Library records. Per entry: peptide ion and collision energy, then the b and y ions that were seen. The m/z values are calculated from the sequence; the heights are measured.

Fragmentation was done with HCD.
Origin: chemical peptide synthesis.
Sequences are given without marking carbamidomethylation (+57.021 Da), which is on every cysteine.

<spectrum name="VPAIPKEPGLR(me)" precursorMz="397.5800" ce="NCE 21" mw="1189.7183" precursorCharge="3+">
<peakList>
  <Peak MZ="197.13" h="7.50" annotation="b2"/>
  <Peak MZ="228.65" h="22.51" annotation="y4²⁺"/>
  <Peak MZ="268.17" h="2.50" annotation="b3"/>
  <Peak MZ="359.24" h="5.00" annotation="y3"/>
  <Peak MZ="368.22" h="5.00" annotation="b7²⁺"/>
  <Peak MZ="381.25" h="2.50" annotation="b4"/>
  <Peak MZ="405.75" h="50.00" annotation="y7²⁺"/>
  <Peak MZ="456.29" h="35.01" annotation="y4"/>
  <Peak MZ="462.29" h="12.50" annotation="y8²⁺"/>
  <Peak MZ="497.81" h="40.02" annotation="y9²⁺"/>
  <Peak MZ="546.33" h="100.00" annotation="y10²⁺"/>
  <Peak MZ="585.34" h="5.00" annotation="y5"/>
  <Peak MZ="735.44" h="2.50" annotation="b7"/>
  <Peak MZ="810.48" h="15.00" annotation="y7"/>
</peakList>
</spectrum>

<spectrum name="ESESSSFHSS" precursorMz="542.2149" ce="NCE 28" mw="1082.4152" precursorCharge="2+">
<peakList>
  <Peak MZ="217.08" h="64.01" annotation="b2"/>
  <Peak MZ="330.14" h="87.01" annotation="y3"/>
  <Peak MZ="477.21" h="33.01" annotation="y4"/>
  <Peak MZ="564.24" h="58.98" annotation="y5"/>
  <Peak MZ="651.27" h="81.01" annotation="y6"/>
  <Peak MZ="738.31" h="100.00" annotation="y7"/>
  <Peak MZ="867.35" h="58.98" annotation="y8"/>
</peakList>
</spectrum>

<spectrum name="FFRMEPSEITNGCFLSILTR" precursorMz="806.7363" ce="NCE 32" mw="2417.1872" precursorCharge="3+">
<peakList>
  <Peak MZ="175.12" h="42.99" annotation="y1"/>
  <Peak MZ="276.17" h="26.00" annotation="y2"/>
  <Peak MZ="389.25" h="39.99" annotation="y3"/>
  <Peak MZ="404.69" h="4.00" annotation="b6²⁺"/>
  <Peak MZ="451.25" h="7.00" annotation="b3"/>
  <Peak MZ="502.33" h="28.00" annotation="y4"/>
  <Peak MZ="512.73" h="25.00" annotation="b8²⁺"/>
  <Peak MZ="582.29" h="4.00" annotation="b4"/>
  <Peak MZ="589.37" h="93.99" annotation="y5"/>
  <Peak MZ="619.80" h="15.00" annotation="b10²⁺"/>
  <Peak MZ="702.45" h="66.02" annotation="y6"/>
  <Peak MZ="705.33" h="6.00" annotation="b12²⁺"/>
  <Peak MZ="711.33" h="48.00" annotation="b5"/>
  <Peak MZ="808.38" h="5.00" annotation="b6"/>
  <Peak MZ="849.52" h="62.01" annotation="y7"/>
  <Peak MZ="895.41" h="18.01" annotation="b7"/>
  <Peak MZ="1009.55" h="24.00" annotation="y8"/>
  <Peak MZ="1024.46" h="100.00" annotation="b8"/>
  <Peak MZ="1066.57" h="50.00" annotation="y9"/>
  <Peak MZ="1137.54" h="30.00" annotation="b9"/>
  <Peak MZ="1180.61" h="37.01" annotation="y10"/>
  <Peak MZ="1238.59" h="16.00" annotation="b10"/>
  <Peak MZ="1281.66" h="35.01" annotation="y11"/>
</peakList>
</spectrum>

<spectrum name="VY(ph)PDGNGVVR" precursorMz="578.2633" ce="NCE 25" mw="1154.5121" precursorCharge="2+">
<peakList>
  <Peak MZ="175.12" h="2.00" annotation="y1"/>
  <Peak MZ="274.19" h="1.00" annotation="y2"/>
  <Peak MZ="343.11" h="77.98" annotation="b2"/>
  <Peak MZ="407.21" h="27.00" annotation="y8²⁺"/>
  <Peak MZ="430.28" h="1.00" annotation="y4"/>
  <Peak MZ="528.73" h="15.00" annotation="y9²⁺"/>
  <Peak MZ="601.34" h="8.00" annotation="y6"/>
  <Peak MZ="716.37" h="3.00" annotation="y7"/>
  <Peak MZ="813.42" h="100.00" annotation="y8"/>
  <Peak MZ="1056.45" h="3.00" annotation="y9"/>
</peakList>
</spectrum>

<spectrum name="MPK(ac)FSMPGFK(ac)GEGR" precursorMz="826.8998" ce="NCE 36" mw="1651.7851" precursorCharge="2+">
<peakList>
  <Peak MZ="175.12" h="5.00" annotation="y1"/>
  <Peak MZ="229.10" h="3.00" annotation="b2"/>
  <Peak MZ="232.14" h="14.00" annotation="y2"/>
  <Peak MZ="361.18" h="2.00" annotation="y3"/>
  <Peak MZ="399.21" h="64.99" annotation="b3"/>
  <Peak MZ="418.20" h="8.00" annotation="y4"/>
  <Peak MZ="445.23" h="4.00" annotation="y8²⁺"/>
  <Peak MZ="546.27" h="5.00" annotation="b4"/>
  <Peak MZ="588.31" h="7.00" annotation="y5"/>
  <Peak MZ="633.31" h="5.00" annotation="b5"/>
  <Peak MZ="735.38" h="4.00" annotation="y6"/>
  <Peak MZ="761.38" h="3.00" annotation="y13²⁺"/>
  <Peak MZ="792.40" h="8.00" annotation="y7"/>
  <Peak MZ="889.45" h="100.00" annotation="y8"/>
  <Peak MZ="1020.49" h="17.00" annotation="y9"/>
  <Peak MZ="1107.53" h="52.98" annotation="y10"/>
  <Peak MZ="1254.59" h="50.98" annotation="y11"/>
  <Peak MZ="1424.70" h="16.00" annotation="y12"/>
  <Peak MZ="1521.75" h="3.00" annotation="y13"/>
</peakList>
</spectrum>

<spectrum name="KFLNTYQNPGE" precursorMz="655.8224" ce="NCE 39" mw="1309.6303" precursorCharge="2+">
<peakList>
  <Peak MZ="148.06" h="8.00" annotation="y1"/>
  <Peak MZ="205.08" h="14.00" annotation="y2"/>
  <Peak MZ="276.17" h="4.00" annotation="b2"/>
  <Peak MZ="302.13" h="100.00" annotation="y3"/>
  <Peak MZ="389.25" h="8.00" annotation="b3"/>
  <Peak MZ="416.18" h="4.00" annotation="y4"/>
  <Peak MZ="503.30" h="4.00" annotation="b4"/>
  <Peak MZ="604.35" h="7.00" annotation="b5"/>
  <Peak MZ="767.41" h="5.00" annotation="b6"/>
  <Peak MZ="895.47" h="4.00" annotation="b7"/>
  <Peak MZ="1009.51" h="4.00" annotation="b8"/>
</peakList>
</spectrum>